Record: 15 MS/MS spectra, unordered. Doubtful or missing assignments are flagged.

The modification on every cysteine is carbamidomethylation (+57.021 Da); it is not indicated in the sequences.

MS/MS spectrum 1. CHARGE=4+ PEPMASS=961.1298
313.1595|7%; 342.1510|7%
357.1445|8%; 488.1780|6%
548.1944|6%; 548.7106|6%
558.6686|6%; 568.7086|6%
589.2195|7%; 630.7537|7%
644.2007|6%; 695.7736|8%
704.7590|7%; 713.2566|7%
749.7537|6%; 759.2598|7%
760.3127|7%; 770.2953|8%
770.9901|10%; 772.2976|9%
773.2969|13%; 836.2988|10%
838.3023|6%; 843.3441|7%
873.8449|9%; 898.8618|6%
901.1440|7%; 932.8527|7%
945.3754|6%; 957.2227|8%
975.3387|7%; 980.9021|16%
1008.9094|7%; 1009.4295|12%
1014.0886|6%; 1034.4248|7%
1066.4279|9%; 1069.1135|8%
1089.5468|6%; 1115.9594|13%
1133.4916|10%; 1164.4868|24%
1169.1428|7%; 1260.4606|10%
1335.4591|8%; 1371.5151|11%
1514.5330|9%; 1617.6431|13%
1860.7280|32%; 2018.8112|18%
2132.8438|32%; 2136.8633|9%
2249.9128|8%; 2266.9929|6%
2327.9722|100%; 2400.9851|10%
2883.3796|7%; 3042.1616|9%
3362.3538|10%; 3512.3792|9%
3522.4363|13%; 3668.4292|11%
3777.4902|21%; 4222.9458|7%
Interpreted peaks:
ion	m/z
y6	836.2988
y10(2+)	630.7537
y13 +EVE	1617.6431
y14(2+) +E	873.8449
y15 +N	1860.7280
y17(2+) +GV	1008.9094
y18(2+) +D	1066.4279
y19(2+) +V	1115.9594
y20 +P	2327.9722
y20(2+)	1164.4868
y27(3+)	1014.0886
b13	1514.5330
y6-CH4SO	772.2976
y11-H2O	1371.5151
y18-CH4SO(2+)	1034.4248
b10-H2O(2+)	568.7086
b17-H2O(2+)	932.8527
Rank 1: GNCFCYGHASECAPVDGVNEEVEGMVHGHCM(+15.99)CR, probability 85%; alternatively none of these, probability 15%
Taxon: Mus musculus; Neutral mass: 3840.490 Da; Residues the ladder does not order: G1-Y6, G7-A13, G17-V18, E21-E23, G24-H27, G28-R33

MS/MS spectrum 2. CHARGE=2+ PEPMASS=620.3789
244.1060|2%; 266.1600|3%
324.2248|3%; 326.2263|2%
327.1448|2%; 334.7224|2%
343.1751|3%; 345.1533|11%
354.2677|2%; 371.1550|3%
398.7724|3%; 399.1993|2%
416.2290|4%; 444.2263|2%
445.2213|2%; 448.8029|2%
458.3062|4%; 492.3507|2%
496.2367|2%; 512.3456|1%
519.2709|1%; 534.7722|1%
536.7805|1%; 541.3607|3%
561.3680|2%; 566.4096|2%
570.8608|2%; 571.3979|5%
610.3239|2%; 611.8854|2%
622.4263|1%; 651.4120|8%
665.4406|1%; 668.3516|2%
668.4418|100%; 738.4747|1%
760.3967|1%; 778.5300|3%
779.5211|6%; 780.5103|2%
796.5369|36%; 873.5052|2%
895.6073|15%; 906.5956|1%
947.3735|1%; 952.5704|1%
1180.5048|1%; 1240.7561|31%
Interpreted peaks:
ion	m/z
b6	668.4418
b6(2+)	334.7224
b7 +K	796.5369
b7(2+)	398.7724
b6-NH3	651.4120
b7-H2O	778.5300
Rank 1: VLLSRVKGPDR, probability 30%; alternatively none of these, probability 70%
Neutral mass: 1238.743 Da

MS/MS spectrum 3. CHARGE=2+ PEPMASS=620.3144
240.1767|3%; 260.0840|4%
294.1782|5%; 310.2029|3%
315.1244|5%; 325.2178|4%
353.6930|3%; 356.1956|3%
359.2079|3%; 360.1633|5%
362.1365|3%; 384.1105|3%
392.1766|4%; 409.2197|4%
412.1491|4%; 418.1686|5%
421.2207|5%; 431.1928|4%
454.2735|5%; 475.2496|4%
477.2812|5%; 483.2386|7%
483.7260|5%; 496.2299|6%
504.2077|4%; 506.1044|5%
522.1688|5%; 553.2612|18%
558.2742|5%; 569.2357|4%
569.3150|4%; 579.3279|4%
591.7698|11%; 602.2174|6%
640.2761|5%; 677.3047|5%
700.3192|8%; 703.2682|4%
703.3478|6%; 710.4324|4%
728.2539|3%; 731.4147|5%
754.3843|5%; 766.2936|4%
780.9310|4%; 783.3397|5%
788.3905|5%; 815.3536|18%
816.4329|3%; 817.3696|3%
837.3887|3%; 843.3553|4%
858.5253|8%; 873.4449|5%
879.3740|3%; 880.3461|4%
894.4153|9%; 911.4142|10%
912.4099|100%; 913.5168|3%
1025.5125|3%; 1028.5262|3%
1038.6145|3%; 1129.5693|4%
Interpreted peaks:
ion	m/z
y2 +FK	294.1782
y5 +SGD	553.2612
y6 +F	700.3192
y7 +D	815.3536
y8 +P	912.4099
y9 +L	1025.5125
y3-NH3	392.1766
y8-H2O	894.4153
int. PDFSG	504.2077
Rank 1: ITLPDFSGDFK, probability 99%
Taxon: Mus musculus; Neutral mass: 1238.614 Da; Residues the ladder does not order: I1-T2, S7-D9, F10-K11

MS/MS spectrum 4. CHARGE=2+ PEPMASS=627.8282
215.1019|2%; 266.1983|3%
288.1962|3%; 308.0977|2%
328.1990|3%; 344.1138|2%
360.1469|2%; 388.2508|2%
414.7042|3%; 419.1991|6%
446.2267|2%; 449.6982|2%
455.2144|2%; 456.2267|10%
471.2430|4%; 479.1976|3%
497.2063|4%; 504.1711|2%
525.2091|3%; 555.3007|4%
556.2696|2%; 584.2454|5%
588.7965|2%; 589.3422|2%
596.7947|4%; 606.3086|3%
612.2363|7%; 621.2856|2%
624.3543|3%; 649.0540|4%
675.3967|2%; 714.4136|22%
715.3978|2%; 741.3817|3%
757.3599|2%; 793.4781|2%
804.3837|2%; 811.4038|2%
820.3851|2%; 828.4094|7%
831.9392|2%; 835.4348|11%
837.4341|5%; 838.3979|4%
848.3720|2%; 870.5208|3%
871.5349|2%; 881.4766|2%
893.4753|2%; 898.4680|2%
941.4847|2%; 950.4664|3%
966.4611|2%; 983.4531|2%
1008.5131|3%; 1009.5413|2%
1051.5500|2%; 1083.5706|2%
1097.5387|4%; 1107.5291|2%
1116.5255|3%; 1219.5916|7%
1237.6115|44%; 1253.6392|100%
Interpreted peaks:
ion	m/z
y4	456.2267
y5 +V	555.3007
y6 +W	741.3817
y7 +S	828.4094
y7(2+)	414.7042
y8 +L	941.4847
y8(2+)	471.2430
b2 +VD	215.1019
Rank 1: VDVLSWVHGSR, probability 90%
Taxon: Mus musculus; Neutral mass: 1253.642 Da; Residues the ladder does not order: V1-D2, H8-R11

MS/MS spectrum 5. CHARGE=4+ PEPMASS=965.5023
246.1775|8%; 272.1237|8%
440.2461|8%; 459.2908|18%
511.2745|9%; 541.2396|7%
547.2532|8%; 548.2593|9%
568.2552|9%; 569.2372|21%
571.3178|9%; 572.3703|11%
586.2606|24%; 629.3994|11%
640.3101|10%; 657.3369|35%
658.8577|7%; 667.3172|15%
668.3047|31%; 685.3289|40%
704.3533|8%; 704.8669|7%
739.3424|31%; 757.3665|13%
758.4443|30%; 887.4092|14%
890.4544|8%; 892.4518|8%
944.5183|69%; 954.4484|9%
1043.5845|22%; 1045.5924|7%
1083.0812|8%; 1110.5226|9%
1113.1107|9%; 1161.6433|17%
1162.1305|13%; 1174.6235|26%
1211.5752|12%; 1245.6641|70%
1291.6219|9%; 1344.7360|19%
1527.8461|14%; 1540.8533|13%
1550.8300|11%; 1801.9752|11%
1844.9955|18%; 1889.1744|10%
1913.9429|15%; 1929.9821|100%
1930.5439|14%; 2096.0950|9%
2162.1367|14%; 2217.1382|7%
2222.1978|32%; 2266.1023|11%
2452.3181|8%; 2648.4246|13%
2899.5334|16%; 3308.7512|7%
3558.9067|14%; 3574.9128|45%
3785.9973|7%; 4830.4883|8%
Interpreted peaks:
ion	m/z
y8	890.4544
y21(2+)	1083.0812
y22 +G	2222.1978
y24 +MV	2452.3181
y26 +PV	2648.4246
b8	954.4484
b10 +VG	1110.5226
b11 +T	1211.5752
b13(2+) +PV	704.3533
y20-H2O(2+)	1045.5924
b5-H2O	547.2532
b12-NH3	1291.6219
Rank 1: ELANHFQNVGTPVMVGGGVLAHTILGVAWNETTGQIK, probability 60%; alternatively none of these, probability 40%
Neutral mass: 3857.980 Da

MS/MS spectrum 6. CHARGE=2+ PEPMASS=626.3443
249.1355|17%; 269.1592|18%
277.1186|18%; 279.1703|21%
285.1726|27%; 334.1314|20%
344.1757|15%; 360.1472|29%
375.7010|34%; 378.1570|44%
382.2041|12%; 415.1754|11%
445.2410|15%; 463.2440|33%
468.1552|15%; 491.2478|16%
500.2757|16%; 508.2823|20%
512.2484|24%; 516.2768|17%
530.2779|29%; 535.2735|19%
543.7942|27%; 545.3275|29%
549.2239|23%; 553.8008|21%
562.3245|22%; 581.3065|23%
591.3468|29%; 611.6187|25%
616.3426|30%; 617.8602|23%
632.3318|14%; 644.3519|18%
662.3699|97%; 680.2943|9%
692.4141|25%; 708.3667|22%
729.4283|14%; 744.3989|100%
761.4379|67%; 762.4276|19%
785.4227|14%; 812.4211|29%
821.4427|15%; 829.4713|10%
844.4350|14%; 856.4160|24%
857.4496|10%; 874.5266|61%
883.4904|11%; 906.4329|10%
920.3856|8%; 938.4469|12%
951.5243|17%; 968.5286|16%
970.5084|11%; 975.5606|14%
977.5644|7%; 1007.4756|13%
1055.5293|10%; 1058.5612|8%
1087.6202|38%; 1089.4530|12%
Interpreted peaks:
ion	m/z
y5	662.3699
y6 +V	761.4379
y7 +L	874.5266
y8 +T	975.5606
b2 +FE	277.1186
b4 +TL	491.2478
b8	968.5286
y4-NH3	508.2823
Rank 1: FETLVHQIHK, probability 99%
Taxon: Mus musculus; Neutral mass: 1250.674 Da; Residues the ladder does not order: F1-E2, H6-I8, H9-K10

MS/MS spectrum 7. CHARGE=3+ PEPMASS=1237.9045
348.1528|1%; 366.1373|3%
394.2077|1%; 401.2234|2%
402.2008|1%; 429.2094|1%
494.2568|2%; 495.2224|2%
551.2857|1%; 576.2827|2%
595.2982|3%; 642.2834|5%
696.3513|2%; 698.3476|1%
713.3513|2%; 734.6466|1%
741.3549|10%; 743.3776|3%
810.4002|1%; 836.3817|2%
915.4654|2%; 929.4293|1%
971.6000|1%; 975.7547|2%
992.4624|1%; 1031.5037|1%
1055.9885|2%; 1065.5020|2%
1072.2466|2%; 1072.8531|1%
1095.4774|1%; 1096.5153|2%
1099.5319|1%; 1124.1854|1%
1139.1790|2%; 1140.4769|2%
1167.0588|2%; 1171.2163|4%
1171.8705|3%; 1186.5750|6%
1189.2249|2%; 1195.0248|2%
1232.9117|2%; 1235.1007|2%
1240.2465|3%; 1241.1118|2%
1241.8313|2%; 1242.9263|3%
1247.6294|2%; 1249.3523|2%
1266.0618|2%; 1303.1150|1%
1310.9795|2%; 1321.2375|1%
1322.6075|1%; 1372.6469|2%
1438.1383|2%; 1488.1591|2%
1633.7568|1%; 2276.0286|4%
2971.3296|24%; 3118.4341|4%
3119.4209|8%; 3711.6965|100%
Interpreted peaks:
ion	m/z
y4	551.2857
y26	2971.3296
y27 +F	3118.4341
y30(3+) +VFF	1171.2163
b6	741.3549
b24(2+)	1322.6075
b4-H2O	429.2094
b5-H2O	576.2827
parent	3711.6965
y27 isotope	3119.4209
Rank 1: EAVFFFPSEGAQNTEHPAPEENNTLQFEFQEK, probability 60%; alternatively none of these, probability 40%
Neutral mass: 3710.692 Da

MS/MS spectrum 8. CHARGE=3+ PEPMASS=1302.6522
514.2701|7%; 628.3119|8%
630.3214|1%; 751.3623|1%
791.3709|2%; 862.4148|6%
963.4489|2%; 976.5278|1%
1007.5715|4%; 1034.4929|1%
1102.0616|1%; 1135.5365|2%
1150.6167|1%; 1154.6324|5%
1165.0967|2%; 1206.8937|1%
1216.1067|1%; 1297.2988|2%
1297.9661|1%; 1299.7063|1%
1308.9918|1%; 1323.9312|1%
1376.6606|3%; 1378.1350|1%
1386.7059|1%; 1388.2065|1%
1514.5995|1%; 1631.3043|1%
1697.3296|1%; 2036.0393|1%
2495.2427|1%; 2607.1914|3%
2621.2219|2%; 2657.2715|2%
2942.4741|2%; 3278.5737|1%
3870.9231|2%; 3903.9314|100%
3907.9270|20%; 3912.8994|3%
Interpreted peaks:
ion	m/z
y4	514.2701
y5 +N	628.3119
y6 +Y	791.3709
y7 +A	862.4148
y8 +T	963.4489
y9 +A	1034.4929
y10 +T	1135.5365
y24(2+)	1376.6606
b9	1007.5715
b10 +F	1154.6324
b18	2036.0393
b29	3278.5737
b6-H2O	630.3214
b29-NH3(2+)	1631.3043
Rank 1: NVHSPLFLVFPPEVTTQEYQTTELTATAYNPQNR, probability 90%
Taxon: Mus musculus; Neutral mass: 3904.935 Da; Residues the ladder does not order: N1-V9, P11-E18, Y19-L24, P31-R34

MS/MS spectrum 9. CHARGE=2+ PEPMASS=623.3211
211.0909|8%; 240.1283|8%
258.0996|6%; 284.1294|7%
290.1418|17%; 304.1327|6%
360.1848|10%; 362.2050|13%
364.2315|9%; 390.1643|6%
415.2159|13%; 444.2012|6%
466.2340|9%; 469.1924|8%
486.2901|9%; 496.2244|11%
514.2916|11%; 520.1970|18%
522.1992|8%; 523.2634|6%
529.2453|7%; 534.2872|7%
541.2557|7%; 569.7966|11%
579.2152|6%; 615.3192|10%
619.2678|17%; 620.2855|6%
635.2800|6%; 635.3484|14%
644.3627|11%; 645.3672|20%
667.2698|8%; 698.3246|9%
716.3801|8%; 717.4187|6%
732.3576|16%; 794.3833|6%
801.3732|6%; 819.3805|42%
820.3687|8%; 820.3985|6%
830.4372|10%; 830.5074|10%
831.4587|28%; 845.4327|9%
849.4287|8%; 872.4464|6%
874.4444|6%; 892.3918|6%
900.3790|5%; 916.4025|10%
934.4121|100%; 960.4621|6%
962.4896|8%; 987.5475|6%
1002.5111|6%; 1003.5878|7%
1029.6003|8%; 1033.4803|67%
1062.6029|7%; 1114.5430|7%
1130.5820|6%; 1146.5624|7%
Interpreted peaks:
ion	m/z
y2 +DR	290.1418
y4 +DD	520.1970
y5 +V	619.2678
y6 +L	732.3576
y7 +S	819.3805
y8 +D	934.4121
y9 +V	1033.4803
y10 +L	1146.5624
b5	514.2916
y7-H2O	801.3732
y8-H2O	916.4025
a5	486.2901
int. LVDS	415.2159
Rank 1: VLVDSLVDDDR, probability 99%
Taxon: Mus musculus; Neutral mass: 1244.628 Da; Residues the ladder does not order: D10-R11

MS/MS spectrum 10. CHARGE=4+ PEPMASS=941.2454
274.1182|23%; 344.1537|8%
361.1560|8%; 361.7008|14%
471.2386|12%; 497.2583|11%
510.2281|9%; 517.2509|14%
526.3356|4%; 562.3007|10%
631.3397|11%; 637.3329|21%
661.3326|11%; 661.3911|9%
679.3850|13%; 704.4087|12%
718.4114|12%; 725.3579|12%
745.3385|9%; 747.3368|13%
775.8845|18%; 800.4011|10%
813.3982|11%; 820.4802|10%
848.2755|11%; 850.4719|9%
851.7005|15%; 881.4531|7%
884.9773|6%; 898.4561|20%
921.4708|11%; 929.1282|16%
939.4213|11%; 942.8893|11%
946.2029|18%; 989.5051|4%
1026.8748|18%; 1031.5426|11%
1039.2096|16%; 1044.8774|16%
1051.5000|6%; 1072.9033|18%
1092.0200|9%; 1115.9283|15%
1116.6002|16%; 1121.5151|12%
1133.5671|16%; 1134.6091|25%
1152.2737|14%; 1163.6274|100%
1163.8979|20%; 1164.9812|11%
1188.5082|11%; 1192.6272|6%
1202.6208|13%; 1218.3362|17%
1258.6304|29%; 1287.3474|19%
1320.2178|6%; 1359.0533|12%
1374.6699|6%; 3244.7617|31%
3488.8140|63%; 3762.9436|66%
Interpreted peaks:
ion	m/z
y6	661.3911
y7 +G	718.4114
y28(3+)	1044.8774
y31(3+) +GVL	1134.6091
y32 +S	3488.8140
y32(3+)	1163.6274
b2 +LC	274.1182
b3 +S	361.1560
b5 +GV	517.2509
b11(2+)	562.3007
Rank 1: LCSGVLGTVVHGKVLQYYQESEKPEELGSVTVQK, probability 60%; alternatively none of these, probability 40%
Neutral mass: 3760.952 Da

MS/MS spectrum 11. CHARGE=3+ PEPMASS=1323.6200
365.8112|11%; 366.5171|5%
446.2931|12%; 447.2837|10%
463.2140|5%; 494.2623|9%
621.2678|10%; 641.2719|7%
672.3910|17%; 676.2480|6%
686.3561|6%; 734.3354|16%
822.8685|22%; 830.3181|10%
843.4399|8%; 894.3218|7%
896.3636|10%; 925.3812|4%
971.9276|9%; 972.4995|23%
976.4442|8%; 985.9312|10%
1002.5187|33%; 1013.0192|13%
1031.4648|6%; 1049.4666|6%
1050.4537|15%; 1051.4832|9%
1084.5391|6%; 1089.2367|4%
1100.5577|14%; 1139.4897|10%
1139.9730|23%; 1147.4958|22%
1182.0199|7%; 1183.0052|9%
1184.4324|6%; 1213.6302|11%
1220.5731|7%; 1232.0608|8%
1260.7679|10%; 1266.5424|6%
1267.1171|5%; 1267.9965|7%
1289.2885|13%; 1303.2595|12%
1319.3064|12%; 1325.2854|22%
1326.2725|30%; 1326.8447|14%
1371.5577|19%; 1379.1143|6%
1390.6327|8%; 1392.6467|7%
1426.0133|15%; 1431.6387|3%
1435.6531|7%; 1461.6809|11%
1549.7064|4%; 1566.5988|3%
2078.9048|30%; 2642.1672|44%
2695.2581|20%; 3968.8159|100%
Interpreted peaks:
ion	m/z
y4	446.2931
y6 +PE	672.3910
y9 +EGN	972.4995
y10 +Q	1100.5577
y11 +I	1213.6302
y18(2+)	1002.5187
b9	1049.4666
b18	2078.9048
b20(2+) +SQ	1147.4958
b9-H2O	1031.4648
b21-H2O(2+)	1182.0199
parent	3968.8159
int. SFLD	463.2140
int. PADDEL	641.2719
Rank 1: SSIHTFM(+15.99)TQPEYPADDELSQSFLDIQEGNPELVSK, probability 90%
Taxon: Mus musculus; Neutral mass: 3967.838 Da; Residues the ladder does not order: S1-Q9, P10-E17, S19-Q20, S21-D24, E27-N29, P30-E31, L32-K35

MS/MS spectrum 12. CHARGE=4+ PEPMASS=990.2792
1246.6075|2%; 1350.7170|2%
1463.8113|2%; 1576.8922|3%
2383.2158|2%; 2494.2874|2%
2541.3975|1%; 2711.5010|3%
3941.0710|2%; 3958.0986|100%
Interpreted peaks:
ion	m/z
y11	1246.6075
b12	1350.7170
b13 +L	1463.8113
b14 +I	1576.8922
parent	3958.0986
Rank 1: ILTGDHVNHLIHLIYDLGVAPHIGLPANANLEEFNK, probability 60%; alternatively none of these, probability 40%
Neutral mass: 3957.088 Da

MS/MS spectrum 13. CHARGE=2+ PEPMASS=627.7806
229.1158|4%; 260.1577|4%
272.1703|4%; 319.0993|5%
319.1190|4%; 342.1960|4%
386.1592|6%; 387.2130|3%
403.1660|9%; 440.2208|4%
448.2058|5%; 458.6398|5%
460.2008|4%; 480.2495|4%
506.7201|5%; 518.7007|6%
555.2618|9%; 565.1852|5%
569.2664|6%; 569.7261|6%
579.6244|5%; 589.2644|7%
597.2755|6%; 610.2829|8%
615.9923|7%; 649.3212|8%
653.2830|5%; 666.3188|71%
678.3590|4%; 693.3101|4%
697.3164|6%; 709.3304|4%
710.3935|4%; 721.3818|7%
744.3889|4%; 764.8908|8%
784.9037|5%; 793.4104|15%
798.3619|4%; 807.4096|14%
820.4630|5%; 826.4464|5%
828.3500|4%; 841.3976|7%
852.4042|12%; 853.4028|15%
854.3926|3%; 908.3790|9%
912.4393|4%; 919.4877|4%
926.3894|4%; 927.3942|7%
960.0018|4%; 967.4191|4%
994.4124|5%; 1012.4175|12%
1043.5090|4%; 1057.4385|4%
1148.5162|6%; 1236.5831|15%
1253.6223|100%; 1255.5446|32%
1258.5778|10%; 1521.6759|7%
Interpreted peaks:
ion	m/z
y4	440.2208
y5 +E	569.2664
y6 +P	666.3188
y7 +W	852.4042
y8 +C	1012.4175
y8(2+)	506.7201
b3 +ELC	403.1660
y8-H2O	994.4124
b7-NH3	926.3894
int. LCW	460.2008
Rank 1: ELCWPEQGVH, probability 99%
Taxon: Mus musculus; Neutral mass: 1253.547 Da; Residues the ladder does not order: E1-L2, Q7-H10

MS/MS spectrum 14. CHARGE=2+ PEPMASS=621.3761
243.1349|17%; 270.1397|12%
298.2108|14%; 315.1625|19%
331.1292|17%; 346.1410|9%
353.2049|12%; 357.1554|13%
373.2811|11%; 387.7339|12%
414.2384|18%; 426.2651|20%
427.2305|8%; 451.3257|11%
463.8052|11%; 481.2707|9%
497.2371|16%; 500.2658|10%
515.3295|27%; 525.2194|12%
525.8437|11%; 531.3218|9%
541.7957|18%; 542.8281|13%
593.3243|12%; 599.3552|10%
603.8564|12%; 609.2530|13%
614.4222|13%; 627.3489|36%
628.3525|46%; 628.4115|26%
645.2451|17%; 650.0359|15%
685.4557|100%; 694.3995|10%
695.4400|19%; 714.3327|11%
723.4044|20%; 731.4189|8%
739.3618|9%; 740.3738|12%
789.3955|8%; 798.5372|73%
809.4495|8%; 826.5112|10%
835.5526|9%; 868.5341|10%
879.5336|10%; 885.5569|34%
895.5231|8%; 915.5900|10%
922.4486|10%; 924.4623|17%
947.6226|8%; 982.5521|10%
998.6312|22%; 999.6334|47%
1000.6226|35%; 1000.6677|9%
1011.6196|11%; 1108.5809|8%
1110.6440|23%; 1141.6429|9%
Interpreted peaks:
ion	m/z
y3 +LLK	373.2811
y5 +QL	614.4222
y6 +A	685.4557
y7 +I	798.5372
y9 +SN	999.6334
b2 +LE	243.1349
b9	982.5521
y10-H2O	1110.6440
b7-NH3	739.3618
int. NIAQ	427.2305
Rank 1: LESNIAQLLLK, probability 99%
Taxon: Mus musculus; Neutral mass: 1240.738 Da; Residues the ladder does not order: L1-E2, S3-N4, Q7-L8, L10-K11

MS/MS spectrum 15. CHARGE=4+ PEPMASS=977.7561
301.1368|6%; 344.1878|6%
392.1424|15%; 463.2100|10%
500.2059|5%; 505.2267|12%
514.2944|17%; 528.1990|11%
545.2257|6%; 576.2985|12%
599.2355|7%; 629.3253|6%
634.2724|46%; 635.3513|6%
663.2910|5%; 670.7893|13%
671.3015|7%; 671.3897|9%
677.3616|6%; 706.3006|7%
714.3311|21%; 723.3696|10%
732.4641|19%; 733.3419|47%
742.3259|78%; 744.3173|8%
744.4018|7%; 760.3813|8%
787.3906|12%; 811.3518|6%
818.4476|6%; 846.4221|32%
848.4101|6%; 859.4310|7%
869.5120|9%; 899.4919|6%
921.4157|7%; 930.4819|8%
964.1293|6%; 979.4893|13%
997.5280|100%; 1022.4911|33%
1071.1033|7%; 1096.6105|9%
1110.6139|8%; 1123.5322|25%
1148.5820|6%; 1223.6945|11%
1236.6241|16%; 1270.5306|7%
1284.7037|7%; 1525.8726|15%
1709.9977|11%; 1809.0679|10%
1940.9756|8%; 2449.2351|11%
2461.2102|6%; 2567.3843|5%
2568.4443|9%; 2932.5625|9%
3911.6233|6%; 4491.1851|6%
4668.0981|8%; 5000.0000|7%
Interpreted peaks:
ion	m/z
y6	732.4641
y7 +H	869.5120
y15	1525.8726
y17 +AL	1709.9977
y18 +V	1809.0679
y25	2568.4443
y25(2+)	1284.7037
b7	671.3015
b8 +A	742.3259
b15(2+)	670.7893
y11-H2O	1223.6945
b18-H2O(2+)	811.3518
a8	714.3311
Rank 1: RMDGGPGAPGSGDNAPTTEALFVALGAGVTALSHPLLYVK, probability 60%; alternatively none of these, probability 40%
Neutral mass: 3906.995 Da

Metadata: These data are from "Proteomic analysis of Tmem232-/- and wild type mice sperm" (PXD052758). The sample derives from Mus musculus. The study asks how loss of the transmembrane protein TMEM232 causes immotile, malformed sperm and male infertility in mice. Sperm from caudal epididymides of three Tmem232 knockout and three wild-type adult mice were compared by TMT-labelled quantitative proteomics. The proteins underwent trypsin digestion. Tandem mass spectra were obtained on timsTOF Pro. Note that fragments of known charge are reported as if singly charged.